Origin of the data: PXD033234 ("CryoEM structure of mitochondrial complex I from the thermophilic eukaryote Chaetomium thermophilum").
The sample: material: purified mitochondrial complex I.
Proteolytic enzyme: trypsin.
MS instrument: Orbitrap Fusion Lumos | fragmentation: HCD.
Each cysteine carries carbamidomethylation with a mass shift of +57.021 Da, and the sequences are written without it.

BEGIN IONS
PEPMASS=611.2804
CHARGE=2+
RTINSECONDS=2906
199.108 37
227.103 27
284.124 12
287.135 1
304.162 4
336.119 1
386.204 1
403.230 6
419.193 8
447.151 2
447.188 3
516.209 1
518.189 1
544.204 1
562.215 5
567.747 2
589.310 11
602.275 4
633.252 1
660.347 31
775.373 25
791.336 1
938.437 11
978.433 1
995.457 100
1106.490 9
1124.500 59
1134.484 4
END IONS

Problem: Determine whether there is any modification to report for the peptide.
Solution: No reportable modification.

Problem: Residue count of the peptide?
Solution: It has 10 residues.

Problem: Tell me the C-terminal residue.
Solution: Arginine, symbol R.

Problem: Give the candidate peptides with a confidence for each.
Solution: {"PEGYDAWVER": 0.99}

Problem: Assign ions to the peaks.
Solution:
ion	m/z
y2	304.162
y3	403.230
y4	589.310
y5	660.347
y6	775.373
y7	938.437
y8	995.457
y9	1124.500
b2	227.103
b3	284.124
b4	447.188
b5	562.215
b6	633.252
y2-NH3	287.135
y3-NH3	386.204
y8-NH3	978.433
y9-H2O	1106.490
b5-H2O	544.204
a2	199.108
a4	419.193
precursor-H2O 2+	602.275
int(GYD)	336.119

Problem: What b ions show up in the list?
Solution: b2, b3, b4, b5 and b6.

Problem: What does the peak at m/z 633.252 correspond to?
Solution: m/z 633.252 = b6; the first 6 residues (PEGYDA), charge 1+.

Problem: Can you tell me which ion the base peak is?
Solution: Ion y8 is the peak at m/z 995.457: the last 8 residues (GYDAWVER), charge 1+.

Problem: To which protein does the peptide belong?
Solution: NADH-ubiquinone oxidoreductase-like protein (CTHT_0029890, G0S8H4, Chaetomium thermophilum), residues 89 to 98.